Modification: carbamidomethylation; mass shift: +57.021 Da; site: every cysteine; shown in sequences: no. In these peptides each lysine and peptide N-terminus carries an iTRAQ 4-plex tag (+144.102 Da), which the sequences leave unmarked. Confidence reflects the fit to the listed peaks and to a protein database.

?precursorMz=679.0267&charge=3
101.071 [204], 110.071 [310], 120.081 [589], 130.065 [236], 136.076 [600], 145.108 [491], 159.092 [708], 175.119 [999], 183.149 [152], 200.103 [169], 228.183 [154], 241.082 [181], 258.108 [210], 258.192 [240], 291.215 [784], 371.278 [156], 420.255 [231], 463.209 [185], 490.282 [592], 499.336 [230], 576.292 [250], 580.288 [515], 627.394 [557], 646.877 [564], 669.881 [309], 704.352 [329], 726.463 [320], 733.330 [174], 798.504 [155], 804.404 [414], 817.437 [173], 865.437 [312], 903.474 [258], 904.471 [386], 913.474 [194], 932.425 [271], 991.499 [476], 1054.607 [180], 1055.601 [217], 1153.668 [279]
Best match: MTLPWGTLSSLQLQCR
Reliability: confident, 99%
Modified residues: only the fixed ones
Elemental formula: C86[13C]3H147N24[15N]O25S2
Calculated mass: 2034.0512 Da
Precursor error: +3.5 ppm
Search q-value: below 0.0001
Protein match: Lysine-specific demethylase 9 (Rsbn1, Q80T69)
Taxon: Mus musculus
Measured neutral mass: 2034.058 Da
Identified fragments:
m/z 175.12: y1
m/z 463.21: y3
m/z 576.29: y4
m/z 704.35: y5
m/z 817.44: y6
m/z 904.47: y7
m/z 991.50: y8
m/z 490.28: b3
m/z 913.47: b7-H2O
m/z 101.07: immonium Q
m/z 159.09: immonium W
m/z 145.11: intact tag

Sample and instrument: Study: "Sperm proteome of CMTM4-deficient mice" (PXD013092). This sample is of Mus musculus origin. Cmtm4 knockout mice made by CRISPR-Cas9 show male infertility. Sperm proteins from pooled knockout and wild-type mice were compared by iTRAQ-labelled quantitative proteomics. Experimental condition: material: sperm; itraq mix: Cmtm4 knockout and wild type. The proteins underwent trypsin digestion. Recorded on Q Exactive.